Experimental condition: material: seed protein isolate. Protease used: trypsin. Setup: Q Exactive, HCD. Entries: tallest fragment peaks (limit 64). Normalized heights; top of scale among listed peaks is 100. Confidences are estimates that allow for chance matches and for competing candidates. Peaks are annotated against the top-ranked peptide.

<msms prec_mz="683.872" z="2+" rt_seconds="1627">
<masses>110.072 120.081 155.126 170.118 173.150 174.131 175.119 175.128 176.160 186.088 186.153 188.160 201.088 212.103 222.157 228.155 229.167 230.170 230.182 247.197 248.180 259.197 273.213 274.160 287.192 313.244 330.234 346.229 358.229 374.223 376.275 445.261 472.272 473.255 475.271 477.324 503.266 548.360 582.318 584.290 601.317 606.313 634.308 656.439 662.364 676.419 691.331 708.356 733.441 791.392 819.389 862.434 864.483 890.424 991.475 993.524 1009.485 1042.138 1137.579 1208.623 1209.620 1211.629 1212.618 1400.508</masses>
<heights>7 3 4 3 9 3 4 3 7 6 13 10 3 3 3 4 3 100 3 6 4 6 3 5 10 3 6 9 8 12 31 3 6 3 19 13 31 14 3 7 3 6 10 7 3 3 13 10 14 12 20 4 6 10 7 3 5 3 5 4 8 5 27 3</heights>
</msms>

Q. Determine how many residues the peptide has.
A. Length: 9 residues.

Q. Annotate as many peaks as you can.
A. 376.275 is y1 +K[TMT6plex]; 477.324 is y2 +T; 548.360 is y3 +A; 676.419 is y4 +Q; 733.441 is y5 +G; 864.483 is y6 +M; 993.524 is y7 +E; 287.192 is b1 +[TMT6plex]-G; 374.223 is b2 +S; 503.266 is b3 +E; 634.308 is b4 +M; 691.331 is b5 +G; 819.389 is b6 +Q; 890.424 is b7 +A; 991.475 is b8 +T; 259.197 is a1; 346.229 is a2; 475.271 is a3; 606.313 is a4; 791.392 is a6; 862.434 is a7; 230.170 is whole tag

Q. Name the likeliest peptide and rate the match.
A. [TMT6plex]-GSEMGQATK[TMT6plex], 99%

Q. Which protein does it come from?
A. Uncharacterized protein (KIW84_077064, A0A9D4W108, Pisum sativum), residues 83 to 91.